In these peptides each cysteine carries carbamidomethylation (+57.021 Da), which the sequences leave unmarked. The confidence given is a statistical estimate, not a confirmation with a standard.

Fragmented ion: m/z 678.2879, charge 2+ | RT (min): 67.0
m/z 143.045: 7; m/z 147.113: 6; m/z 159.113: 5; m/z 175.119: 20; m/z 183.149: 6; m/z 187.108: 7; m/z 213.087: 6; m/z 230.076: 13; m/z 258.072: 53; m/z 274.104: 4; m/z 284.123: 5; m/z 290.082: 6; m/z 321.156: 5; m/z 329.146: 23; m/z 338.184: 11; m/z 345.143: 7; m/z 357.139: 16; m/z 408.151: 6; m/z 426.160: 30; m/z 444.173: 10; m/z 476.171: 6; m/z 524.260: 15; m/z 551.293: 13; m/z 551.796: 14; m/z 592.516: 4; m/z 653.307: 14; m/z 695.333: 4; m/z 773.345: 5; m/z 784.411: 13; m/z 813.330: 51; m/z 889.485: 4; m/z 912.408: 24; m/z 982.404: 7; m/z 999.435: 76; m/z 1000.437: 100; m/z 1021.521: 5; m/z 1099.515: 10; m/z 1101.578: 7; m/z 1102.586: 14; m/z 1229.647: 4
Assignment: [+27.9949]-GGDVSVCEWYR [highly likely, 90%]
Formula: C58H82N16O20S | Monoisotopic mass: 1354.5612 Da | Error: +0.0 ppm | Intensity explained: 62% | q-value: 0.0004 | Source protein: Cytochrome c oxidase subunit 6B1 (Cox6b1, P56391) | Residues the ladder does not order: G1-G2
Peak assignments: b2 = 143.045 | internal-VS-CO = 159.113 | y1 = 175.119 | internal-VS = 187.108 | a3 = 230.076 | b3 = 258.072 | internal-CE = 290.082 | y2-NH3 = 321.156 | a4 = 329.146 | y2 = 338.184 | b4 = 357.139 | b5-H2O = 426.160 | b5 = 444.173 | y3 = 524.260 | y4 = 653.307 | y5 = 813.330 | y6 = 912.408 | y7-NH3 = 982.404 | y7 = 999.435

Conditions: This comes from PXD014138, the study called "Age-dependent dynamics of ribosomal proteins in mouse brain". Sample source (organism): Mus musculus. Sample details: strain: CD-1 IGS. Digestion of the proteins employed trypsin. Spectra from Orbitrap Fusion.